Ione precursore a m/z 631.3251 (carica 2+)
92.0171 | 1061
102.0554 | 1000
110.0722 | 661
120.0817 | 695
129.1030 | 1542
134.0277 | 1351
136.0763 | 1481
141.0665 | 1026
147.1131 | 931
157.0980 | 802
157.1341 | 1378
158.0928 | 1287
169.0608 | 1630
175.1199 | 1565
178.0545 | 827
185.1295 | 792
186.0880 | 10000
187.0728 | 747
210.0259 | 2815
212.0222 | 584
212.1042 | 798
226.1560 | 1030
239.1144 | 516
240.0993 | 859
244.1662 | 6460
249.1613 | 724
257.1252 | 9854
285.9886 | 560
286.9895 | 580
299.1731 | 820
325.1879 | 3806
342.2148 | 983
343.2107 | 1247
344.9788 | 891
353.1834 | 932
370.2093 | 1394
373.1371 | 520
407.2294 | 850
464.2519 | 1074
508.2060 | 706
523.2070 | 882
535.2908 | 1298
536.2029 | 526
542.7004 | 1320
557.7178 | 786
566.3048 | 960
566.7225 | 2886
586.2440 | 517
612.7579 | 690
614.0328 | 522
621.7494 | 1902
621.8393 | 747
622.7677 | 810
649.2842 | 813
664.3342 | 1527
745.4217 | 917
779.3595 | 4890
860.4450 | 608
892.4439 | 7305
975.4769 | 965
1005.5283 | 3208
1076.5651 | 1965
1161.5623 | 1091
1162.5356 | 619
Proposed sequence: ANALLDEAGYPK
Certainty: firm
Competing matches: -
Modifications: none
Mass error: +0.5 ppm
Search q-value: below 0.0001
Observed mass: 1260.636 Da
Identified fragments:
92.0171 | 1061 n/a
102.0554 | 1000 imm. E
110.0722 | 661 n/a
120.0817 | 695 n/a
129.1030 | 1542 y1-H2O
134.0277 | 1351 n/a
136.0763 | 1481 imm. Y
141.0665 | 1026 n/a
147.1131 | 931 y1
157.0980 | 802 n/a
157.1341 | 1378 internal AL-CO
158.0928 | 1287 a2
169.0608 | 1630 b2-NH3
175.1199 | 1565 n/a
178.0545 | 827 n/a
185.1295 | 792 internal AL
186.0880 | 10000 b2
187.0728 | 747 n/a
210.0259 | 2815 n/a
212.0222 | 584 n/a
212.1042 | 798 n/a
226.1560 | 1030 y2-H2O
239.1144 | 516 b3-H2O
240.0993 | 859 b3-NH3
244.1662 | 6460 y2
249.1613 | 724 n/a
257.1252 | 9854 b3
285.9886 | 560 n/a
286.9895 | 580 n/a
299.1731 | 820 internal NAL
325.1879 | 3806 n/a
342.2148 | 983 a4
343.2107 | 1247 n/a
344.9788 | 891 n/a
353.1834 | 932 b4-NH3
370.2093 | 1394 b4
373.1371 | 520 internal DEAG
407.2294 | 850 y3
464.2519 | 1074 y4
508.2060 | 706 n/a
523.2070 | 882 n/a
535.2908 | 1298 y5
536.2029 | 526 n/a
542.7004 | 1320 n/a
557.7178 | 786 n/a
566.3048 | 960 n/a
566.7225 | 2886 n/a
586.2440 | 517 n/a
612.7579 | 690 n/a
614.0328 | 522 n/a
621.7494 | 1902 n/a
621.8393 | 747 n/a
622.7677 | 810 n/a
649.2842 | 813 n/a
664.3342 | 1527 y6
745.4217 | 917 n/a
779.3595 | 4890 y7
860.4450 | 608 n/a
892.4439 | 7305 y8
975.4769 | 965 n/a
1005.5283 | 3208 y9
1076.5651 | 1965 y10
1161.5623 | 1091 n/a
1162.5356 | 619 n/a

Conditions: Proteins were subjected to digestion with trypsin. Analysis was carried out on Q Exactive.